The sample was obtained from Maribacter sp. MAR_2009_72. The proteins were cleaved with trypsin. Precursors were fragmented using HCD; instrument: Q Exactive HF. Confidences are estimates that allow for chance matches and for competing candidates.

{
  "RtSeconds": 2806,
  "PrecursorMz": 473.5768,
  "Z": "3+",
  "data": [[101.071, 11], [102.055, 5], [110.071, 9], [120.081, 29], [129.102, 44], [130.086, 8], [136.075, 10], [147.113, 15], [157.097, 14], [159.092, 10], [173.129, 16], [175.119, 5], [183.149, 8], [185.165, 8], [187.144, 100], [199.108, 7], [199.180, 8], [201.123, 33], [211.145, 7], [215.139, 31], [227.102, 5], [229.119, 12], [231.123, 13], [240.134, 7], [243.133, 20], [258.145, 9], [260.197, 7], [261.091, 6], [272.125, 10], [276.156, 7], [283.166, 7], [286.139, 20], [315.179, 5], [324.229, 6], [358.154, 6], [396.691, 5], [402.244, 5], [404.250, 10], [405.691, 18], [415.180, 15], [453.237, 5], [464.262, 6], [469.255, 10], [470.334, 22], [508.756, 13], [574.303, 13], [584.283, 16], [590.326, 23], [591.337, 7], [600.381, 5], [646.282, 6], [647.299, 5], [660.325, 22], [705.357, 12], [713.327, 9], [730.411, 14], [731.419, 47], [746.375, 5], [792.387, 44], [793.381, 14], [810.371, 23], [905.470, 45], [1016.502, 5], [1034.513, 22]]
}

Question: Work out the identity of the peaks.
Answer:
147.11 y1
276.16 y2
404.25 y3
590.33 y4
705.36 y5
792.39 y6
396.69 y6++
905.47 y7
453.24 y7++
1034.51 y8
574.30 y9++
660.33 y11++
157.10 b2
272.13 b3
130.09 y1-NH3
258.15 y2-H2O
1016.50 y8-H2O
508.76 y8-H2O++
129.10 a2
286.14 internal-GDL
415.18 internal-GDLE
102.06 immonium E
159.09 immonium W

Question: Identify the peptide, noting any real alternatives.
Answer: VGDLELSDWKEK 99%
Likely co-fragmented peptide: FKHPTPEDFFR [z=3] - y1 175.12, y3 469.26, y4 584.28, y5 713.33, y6 810.37